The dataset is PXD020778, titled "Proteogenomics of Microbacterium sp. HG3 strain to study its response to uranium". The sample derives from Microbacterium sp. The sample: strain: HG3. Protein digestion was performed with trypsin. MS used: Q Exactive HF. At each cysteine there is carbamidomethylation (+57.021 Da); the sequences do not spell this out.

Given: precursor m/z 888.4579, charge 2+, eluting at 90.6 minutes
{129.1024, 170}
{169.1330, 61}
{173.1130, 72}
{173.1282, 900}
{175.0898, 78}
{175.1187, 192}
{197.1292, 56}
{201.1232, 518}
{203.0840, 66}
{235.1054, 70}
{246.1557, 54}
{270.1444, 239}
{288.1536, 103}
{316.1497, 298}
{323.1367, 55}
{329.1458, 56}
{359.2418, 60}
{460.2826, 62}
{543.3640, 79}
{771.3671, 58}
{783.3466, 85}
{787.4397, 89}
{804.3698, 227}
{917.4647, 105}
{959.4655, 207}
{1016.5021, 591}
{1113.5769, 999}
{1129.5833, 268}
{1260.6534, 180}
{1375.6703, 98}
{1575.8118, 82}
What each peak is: y1-H2O 129.1024, PV-CO internal 169.1330, a2 173.1282, PV internal 197.1292, b2 201.1232, b3-H2O 270.1444, b3 288.1536, SLD internal 316.1497, y4 460.2826, y7 804.3698, y8 917.4647, y10 1113.5769, y11 1260.6534, y12 1375.6703, y14 1575.8118
Peptide call: TVSLDFPVIDNDELAK - 0.99
Modified residues: none | Bond coverage: 8 of 15 | Order not shown by the fragments: T1-V2, P7-V8, D10-D12, E13-K16
Likely also present: AMADAAAQEQTGMSAVLGGDEDALLAR (3+, m/z 888.09): y1 175.1187, b2 203.0840, y2 246.1557, y3 359.2418, y5 543.3640, y10 1016.5021, y11 1129.5833